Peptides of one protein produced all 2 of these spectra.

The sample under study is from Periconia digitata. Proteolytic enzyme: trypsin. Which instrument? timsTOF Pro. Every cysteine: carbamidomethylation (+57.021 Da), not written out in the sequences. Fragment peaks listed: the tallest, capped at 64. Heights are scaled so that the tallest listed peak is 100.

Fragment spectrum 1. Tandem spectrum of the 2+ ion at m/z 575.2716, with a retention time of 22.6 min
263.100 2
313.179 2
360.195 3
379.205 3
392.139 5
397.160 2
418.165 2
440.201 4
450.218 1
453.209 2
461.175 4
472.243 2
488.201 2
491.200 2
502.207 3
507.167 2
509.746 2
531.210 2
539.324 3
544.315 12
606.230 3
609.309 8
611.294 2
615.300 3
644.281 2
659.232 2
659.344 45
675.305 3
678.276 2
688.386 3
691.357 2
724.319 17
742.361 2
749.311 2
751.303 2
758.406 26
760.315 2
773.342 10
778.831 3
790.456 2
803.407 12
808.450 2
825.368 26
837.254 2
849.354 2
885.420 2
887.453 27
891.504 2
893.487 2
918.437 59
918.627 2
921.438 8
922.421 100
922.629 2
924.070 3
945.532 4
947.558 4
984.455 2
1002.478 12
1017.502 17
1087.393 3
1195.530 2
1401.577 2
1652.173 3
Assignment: FDEVDAIGGAR (99%)
What each peak is: 360.195 y4 | 544.315 y6 | 659.344 y7 | 758.406 y8 | 887.453 y9 | 1002.478 y10 | 263.100 b2 | 392.139 b3 | 491.200 b4 | 606.230 b5 | 984.455 y10-18

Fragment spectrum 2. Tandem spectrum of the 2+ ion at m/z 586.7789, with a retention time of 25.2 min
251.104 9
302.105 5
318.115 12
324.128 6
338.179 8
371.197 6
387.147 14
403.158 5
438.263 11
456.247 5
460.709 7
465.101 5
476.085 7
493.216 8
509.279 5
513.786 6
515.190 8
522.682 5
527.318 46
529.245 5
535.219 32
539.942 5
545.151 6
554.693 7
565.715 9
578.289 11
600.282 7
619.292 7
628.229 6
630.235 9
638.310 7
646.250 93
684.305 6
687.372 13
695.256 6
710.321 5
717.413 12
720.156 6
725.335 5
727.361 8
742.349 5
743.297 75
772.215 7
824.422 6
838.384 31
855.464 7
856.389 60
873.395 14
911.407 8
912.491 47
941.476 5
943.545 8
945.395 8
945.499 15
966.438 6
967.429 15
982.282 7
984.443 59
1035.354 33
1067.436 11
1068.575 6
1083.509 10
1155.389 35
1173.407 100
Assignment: MQEEQPLQVA (95%)
What each peak is: 527.318 y5 | 646.250 b5 | 743.297 b6 | 856.389 b7 | 984.443 b8 | 1083.509 b9 | 628.229 b5-18 | 838.384 b7-18 | 966.438 b8-18 | 967.429 b8-17 | 387.147 internal QEE

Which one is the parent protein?
26S proteasome regulatory subunit 7 homolog (PDIGIT_LOCUS4558, A0A9W4U9Z1).

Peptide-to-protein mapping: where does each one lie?
MQEEQPLQVA (91-100), FDEVDAIGGAR (280-290).

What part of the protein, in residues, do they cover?
A total of 21 of 439 residues (5%).